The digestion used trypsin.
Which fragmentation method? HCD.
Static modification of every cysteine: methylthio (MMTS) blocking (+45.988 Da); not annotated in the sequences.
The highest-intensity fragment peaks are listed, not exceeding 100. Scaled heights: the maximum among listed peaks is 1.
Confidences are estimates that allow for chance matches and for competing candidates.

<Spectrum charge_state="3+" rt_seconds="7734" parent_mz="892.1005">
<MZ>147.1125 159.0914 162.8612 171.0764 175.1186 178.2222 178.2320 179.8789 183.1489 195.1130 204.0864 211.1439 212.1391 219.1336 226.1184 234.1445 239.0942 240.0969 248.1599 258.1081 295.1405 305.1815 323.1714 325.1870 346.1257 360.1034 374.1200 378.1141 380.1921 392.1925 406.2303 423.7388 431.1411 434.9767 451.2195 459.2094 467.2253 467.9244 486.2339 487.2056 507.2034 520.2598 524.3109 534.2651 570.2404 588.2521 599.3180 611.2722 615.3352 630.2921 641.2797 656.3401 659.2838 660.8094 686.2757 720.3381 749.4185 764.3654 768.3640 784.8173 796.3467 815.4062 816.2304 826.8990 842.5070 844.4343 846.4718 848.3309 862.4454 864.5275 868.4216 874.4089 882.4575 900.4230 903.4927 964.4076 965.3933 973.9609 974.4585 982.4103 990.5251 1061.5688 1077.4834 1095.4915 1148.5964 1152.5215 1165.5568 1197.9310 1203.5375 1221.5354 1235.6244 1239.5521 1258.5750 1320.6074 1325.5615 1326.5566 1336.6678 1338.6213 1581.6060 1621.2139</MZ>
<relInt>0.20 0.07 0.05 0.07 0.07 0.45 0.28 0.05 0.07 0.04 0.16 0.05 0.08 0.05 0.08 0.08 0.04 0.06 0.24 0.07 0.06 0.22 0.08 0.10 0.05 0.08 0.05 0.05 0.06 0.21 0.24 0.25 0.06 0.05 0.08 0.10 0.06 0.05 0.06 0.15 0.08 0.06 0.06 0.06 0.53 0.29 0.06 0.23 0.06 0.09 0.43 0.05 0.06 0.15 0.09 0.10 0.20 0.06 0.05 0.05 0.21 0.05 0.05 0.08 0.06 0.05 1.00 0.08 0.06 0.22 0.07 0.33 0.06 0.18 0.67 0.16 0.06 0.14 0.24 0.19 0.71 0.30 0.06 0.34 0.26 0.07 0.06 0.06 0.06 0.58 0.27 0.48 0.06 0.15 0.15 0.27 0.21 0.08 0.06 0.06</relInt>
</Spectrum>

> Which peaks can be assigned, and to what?
846.4718 -> y7, 990.5251 -> y9, 903.4927 -> y8, 1221.5354 -> b12-H2O, 1239.5521 -> b12, 1095.4915 -> b10, 1061.5688 -> y10, 1235.6244 -> y12, 1148.5964 -> y11, 423.7388 -> y7 2+, 248.1599 -> y2, 611.2722 -> b12-H2O 2+, 796.3467 -> b7, 1336.6678 -> y13, 749.4185 -> y6, 147.1125 -> y1, 982.4103 -> b9, 964.4076 -> b9-H2O, 660.8094 -> b13-H2O 2+, 1320.6074 -> b13-H2O, 720.3381 -> b14 2+, 323.1714 -> internal PPQ, 226.1184 -> internal PQ, 360.1034 -> b3-H2O, 1338.6213 -> b13, 1152.5215 -> b11, 599.3180 -> internal PPQYI, 1077.4834 -> b10-H2O, 380.1921 -> internal GPPQ, 524.3109 -> y4, 534.2651 -> internal PHIAD, 431.1411 -> b4-H2O, 486.2339 -> internal PPQY, 378.1141 -> b3, 195.1130 -> internal PP

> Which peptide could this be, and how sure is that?
ECVAPHIADIGSVTSSASGPPQYITK, very high

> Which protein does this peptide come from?
RRP12-like protein (Rrp12, Q6P5B0), residues 446 to 471.